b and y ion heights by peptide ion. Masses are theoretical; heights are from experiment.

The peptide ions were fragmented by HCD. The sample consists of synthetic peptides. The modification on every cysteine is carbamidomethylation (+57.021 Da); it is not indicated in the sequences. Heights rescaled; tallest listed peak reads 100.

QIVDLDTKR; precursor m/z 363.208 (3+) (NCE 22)
152.111 1 y2^2
175.119 6 y1
202.634 73 y3^2
242.150 4 b2
260.148 8 y4^2
303.214 6 y2
316.690 59 y5^2
341.218 1 b3
374.203 88 y6^2
404.262 17 y3
423.738 100 y7^2
456.245 1 b4
457.253 1 b8^2
480.280 4 y8^2
519.289 24 y4
569.329 1 b5
632.373 11 y5
684.356 1 b6
747.400 11 y6
846.468 1 y7

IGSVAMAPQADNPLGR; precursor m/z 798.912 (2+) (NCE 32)
171.113 6 b2
175.119 2 y1
232.140 4 y2
258.145 12 b3
357.213 2 b4
428.250 5 b5
435.725 1 y8^2
442.277 8 y4
484.251 11 y9^2
519.770 2 y10^2
556.320 21 y5
559.291 2 b6
630.328 2 b7
671.347 4 y6
742.370 5 y15^2
742.384 5 y7
870.443 3 y8
967.496 100 y9
1038.533 34 y10
1169.573 23 y11
1240.610 18 y12
1339.679 1 y13
1483.732 1 y15

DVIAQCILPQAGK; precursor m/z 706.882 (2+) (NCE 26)
147.113 2 y1
204.134 10 y2
215.103 34 b2
275.171 11 y3
328.187 35 b3
399.224 17 b4
403.230 2 y4
443.744 2 y8^2
500.283 100 y5
507.774 10 y9^2
527.282 6 b5
543.292 8 y10^2
599.834 13 y11^2
613.367 29 y6
687.313 9 b6
726.451 21 y7
800.397 10 b7
886.482 50 y8
913.481 9 b8
1014.540 28 y9
1085.577 45 y10
1138.593 1 b10
1198.661 6 y11
1209.630 2 b11

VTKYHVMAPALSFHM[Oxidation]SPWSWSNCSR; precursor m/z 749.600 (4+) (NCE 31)
175.119 22 y1
201.123 28 b2
262.151 6 y2
312.132 7 y5^2
315.174 5 b5^2
364.708 11 b6^2
405.172 5 y6^2
422.182 14 y3
430.228 13 b7^2
465.747 14 b8^2
514.273 8 b9^2
536.225 31 y4
549.792 7 b10^2
590.254 6 y9^2
606.301 11 b16^3
623.257 100 y5
629.341 30 b5
728.409 18 b6
791.914 7 b14^2
809.336 43 y6
859.449 16 b7
865.431 13 b15^2
896.368 43 y7
908.947 14 b16^2
930.487 20 b8
949.409 7 y15^2
957.474 9 b17^2
1033.454 13 y17^2
1050.513 9 b18^2
1082.447 8 y8
1098.576 6 b10
1134.493 7 y19^2
1179.500 15 y9
1266.532 11 y10
1287.606 5 b22^2

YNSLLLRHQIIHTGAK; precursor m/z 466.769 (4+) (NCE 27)
147.113 19 y1
275.171 4 y3
278.114 20 b2
313.685 1 y6^2
365.146 3 b3
376.219 9 y4
387.560 2 y10^3
425.254 12 y11^3
434.256 6 y8^2
462.949 32 y12^3
496.953 2 b12^3
499.283 2 b8^2
500.644 21 y13^3
502.785 4 y9^2
513.278 15 y5
529.654 100 y14^3
563.312 7 b9^2
567.669 67 y15^3
573.321 2 b15^3
580.836 10 y10^2
626.362 14 y6
637.378 38 y11^2
676.396 3 b11^2
693.920 75 y12^2
739.446 7 y7
750.462 22 y13^2
793.978 5 y14^2
867.505 3 y8

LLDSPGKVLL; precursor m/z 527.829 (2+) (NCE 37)
132.102 39 y1
227.175 88 b2
245.186 21 y2
313.715 23 y6^2
342.202 38 b3
429.234 9 b4
472.349 14 y4
526.287 3 b5
529.371 13 y5
626.424 100 y6
711.404 19 b7
713.456 32 y7
810.472 59 b8
828.483 26 y8
923.556 8 b9
941.567 8 y9